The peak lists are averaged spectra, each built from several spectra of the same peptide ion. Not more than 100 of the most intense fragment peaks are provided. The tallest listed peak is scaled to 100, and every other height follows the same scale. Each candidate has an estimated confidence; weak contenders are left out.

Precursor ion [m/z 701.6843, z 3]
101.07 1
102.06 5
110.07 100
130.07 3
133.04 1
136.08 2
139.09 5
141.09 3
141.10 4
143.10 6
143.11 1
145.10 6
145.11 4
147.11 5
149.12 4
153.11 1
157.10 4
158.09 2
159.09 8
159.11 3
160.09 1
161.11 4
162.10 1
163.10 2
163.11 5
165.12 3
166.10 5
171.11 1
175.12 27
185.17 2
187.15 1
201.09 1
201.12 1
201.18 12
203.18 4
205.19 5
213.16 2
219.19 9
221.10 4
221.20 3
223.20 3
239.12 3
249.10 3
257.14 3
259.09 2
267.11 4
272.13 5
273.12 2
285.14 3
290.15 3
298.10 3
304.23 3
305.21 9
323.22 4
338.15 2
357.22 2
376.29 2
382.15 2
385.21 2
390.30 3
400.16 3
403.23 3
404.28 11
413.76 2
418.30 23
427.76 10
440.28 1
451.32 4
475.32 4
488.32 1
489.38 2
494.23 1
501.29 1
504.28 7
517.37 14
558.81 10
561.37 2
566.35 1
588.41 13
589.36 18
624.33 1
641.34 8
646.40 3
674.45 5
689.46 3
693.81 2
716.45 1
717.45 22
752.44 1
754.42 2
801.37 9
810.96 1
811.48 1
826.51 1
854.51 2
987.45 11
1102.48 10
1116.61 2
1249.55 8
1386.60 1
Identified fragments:
102.06 Imm-E
110.07 Imm-H
133.04 Imm-C(cam)
158.09 y1-17
159.09 Imm-W
171.11 VA internal
175.12 y1
201.09 AE internal
221.10 HT-18 internal
239.12 HT internal
249.10 EH-18 internal
257.14 HF-28 internal
267.11 EH internal
273.12 y2-17
285.14 HF internal
290.15 y2
298.10 C[Carbamidomethyl]H internal
305.21 whole tag
338.15 AEH internal
390.30 a1
400.16 HFD internal
403.23 y3
418.30 b1
427.76 b5^2+
489.38 a2
494.23 y7^2+
501.29 b6^2+
504.28 y4
517.37 b2
558.81 b7^2+
588.41 b3
641.34 y5
689.46 a4
693.81 y10^2+
717.45 b4
801.37 y6
826.51 a5
854.51 b5
987.45 y7
1102.48 y8
1116.61 b7
1249.55 y9
1386.60 y10
Candidate peptides:
1. [iTRAQ8plex]-LVAEHFDWC[Carbamidomethyl]HTIDR	99%
Mods: an iTRAQ 8-plex tag on the N-terminus and carbamidomethylation on C9; Formula: C87[13C]7H139N26[15N]O26S; Theoretical neutral mass: 2102.0310 Da; Backbone bonds with an ion: 13 of 13

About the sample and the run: The sample material stems from Escherichia coli. Ion dissociation was performed by HCD.